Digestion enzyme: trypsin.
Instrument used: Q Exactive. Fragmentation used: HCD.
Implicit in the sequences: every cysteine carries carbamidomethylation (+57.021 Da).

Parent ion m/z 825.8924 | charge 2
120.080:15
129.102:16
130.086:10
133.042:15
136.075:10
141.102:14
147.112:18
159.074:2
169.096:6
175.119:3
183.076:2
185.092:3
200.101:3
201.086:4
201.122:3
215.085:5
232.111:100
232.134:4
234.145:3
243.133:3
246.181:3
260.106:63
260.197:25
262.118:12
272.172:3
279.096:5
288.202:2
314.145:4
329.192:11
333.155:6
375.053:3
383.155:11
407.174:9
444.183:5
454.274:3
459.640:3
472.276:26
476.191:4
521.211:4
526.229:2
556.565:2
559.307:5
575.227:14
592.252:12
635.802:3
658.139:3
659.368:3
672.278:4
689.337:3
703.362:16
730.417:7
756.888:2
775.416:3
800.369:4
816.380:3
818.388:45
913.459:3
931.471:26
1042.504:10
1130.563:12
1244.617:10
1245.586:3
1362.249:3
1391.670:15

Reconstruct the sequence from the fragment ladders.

At charge 2+, a precursor m/z of 825.8924 gives a neutral mass of 1649.770 Da.

The y ions, taken from the C-terminus, build up from water plus a proton (19.018):
y1 147.112: +128.094 = K
y2 260.197: +113.085 = L/I
y4 472.276: +212.079 = a gap that fits D + P (order open)
y5 559.307: +87.031 = S
y7 703.362: +144.055 = a gap that fits G + S (order open)
y8 818.388: +115.026 = a gap consistent with D
y9 931.471: +113.083 = L/I
y11 1130.563: +199.092 = a gap that fits A + Q (order open)
y12 1244.617: +114.054 = N
y13 1391.670: +147.053 = F
The whole peptide (MH+) lies 259.11 above the last y ion, matching a gap that fits C(+57.02) + V, or M + Q (order open)

Start at 1.007 (a proton) and follow the b series from the N-terminus:
b2 260.106: +259.099 = a gap that fits C(+57.02) + V, or M + Q (order open)
b3 407.174: +147.068 = F
b4 521.211: +114.037 = N
b5 592.252: +71.041 = A

b 592.252 plus y 931.471 differs from the neutral mass plus two protons by 128.06 = Q

These steps get as far as [259.099 Da]FNAQL[115.026 Da][144.055 Da]S[212.079 Da]LK, leaving the gaps open. L stands for leucine or isoleucine, which have the same mass.

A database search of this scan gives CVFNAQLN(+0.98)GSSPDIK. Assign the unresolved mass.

259.099: C(+57.02)V, 259.099 by calculation
115.026: N(+0.98), 115.027 by calculation
144.055: GS, 144.053 by calculation
212.079: PD, 212.080 by calculation
Its calculated mass is 1649.772 Da, and the precursor gives 1649.770.

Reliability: almost certain, 99%
Labelled peaks:
a2	232.111
b2	260.106
y8	818.388
y4	472.276
y9	931.471
y2	260.197
y1	147.112
y7	703.362
y1-H2O	129.102
immonium F	120.080
y13	1391.670
a1	133.042
b5-NH3	575.227
b5	592.252
int(FN)	262.118
y11	1130.563
y12	1244.617
y1-NH3	130.086
y10-NH3	1042.504
b3	407.174
int(FNA)	333.155
y5	559.307
y8-H2O	800.369
b4	521.211
int(NAQ)	314.145
y9-H2O	913.459
int(AQ)	200.101
int(SP)	185.092